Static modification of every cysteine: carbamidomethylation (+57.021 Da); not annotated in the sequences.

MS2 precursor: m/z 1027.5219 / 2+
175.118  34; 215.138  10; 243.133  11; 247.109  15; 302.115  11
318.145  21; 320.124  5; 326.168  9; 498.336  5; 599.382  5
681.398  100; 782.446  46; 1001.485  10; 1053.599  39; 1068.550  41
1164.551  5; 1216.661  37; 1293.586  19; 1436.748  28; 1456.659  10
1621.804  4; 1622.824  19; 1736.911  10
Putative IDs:
- TSMIGQGYYGTITPPAIQR, highly likely
Modified residues: none
Formula: C91H144N24O28S
Calculated monoisotopic mass: 2053.0303 Da
Precursor mass error: -0.5 ppm
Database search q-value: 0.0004
Precursor neutral mass: 2053.029 Da
Assignments: 175.118 y1, 681.398 y6, 782.446 y7, 1053.599 y10, 1216.661 y11, 1436.748 y13, 1621.804 y15, 320.124 b3, 302.115 b3-H2O, 215.138 TI internal

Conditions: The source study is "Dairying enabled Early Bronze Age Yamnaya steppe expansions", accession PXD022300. The sample: organism: Homo sapiens; material: dental calculus (ancient). For digestion, trypsin was used. Spectra were acquired on Q Exactive HF.